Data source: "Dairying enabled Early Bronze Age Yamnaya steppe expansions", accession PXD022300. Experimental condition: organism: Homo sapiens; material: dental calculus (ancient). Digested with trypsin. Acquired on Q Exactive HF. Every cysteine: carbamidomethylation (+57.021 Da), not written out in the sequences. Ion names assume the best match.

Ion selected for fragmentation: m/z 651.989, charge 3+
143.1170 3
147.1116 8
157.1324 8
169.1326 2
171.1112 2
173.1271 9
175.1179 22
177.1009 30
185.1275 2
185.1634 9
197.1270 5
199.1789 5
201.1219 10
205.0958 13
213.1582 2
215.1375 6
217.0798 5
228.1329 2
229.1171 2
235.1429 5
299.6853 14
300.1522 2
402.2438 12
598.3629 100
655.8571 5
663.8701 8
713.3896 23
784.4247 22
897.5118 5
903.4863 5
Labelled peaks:
- y1, 175.1179
- y3, 402.2438
- y5, 598.3629
- y5(2+), 299.6853
- y6, 713.3896
- y7, 784.4247
- y8, 897.5118
- b2, 205.0958
- a2, 177.1009
- internal LA-28, 157.1324
- internal PV-28, 169.1326
- internal LA, 185.1275
- internal PV, 197.1270
- internal SE, 217.0798
- internal VQ, 228.1329
- internal LAD, 300.1522
Best candidate: GFETATAYSELADPVVQR
Match confidence: 90%
Molecular formula: C86H132N22O30
Monoisotopic mass: 1952.9480 Da
Share of listed intensity explained: 77%
Bonds covered: 7 of 17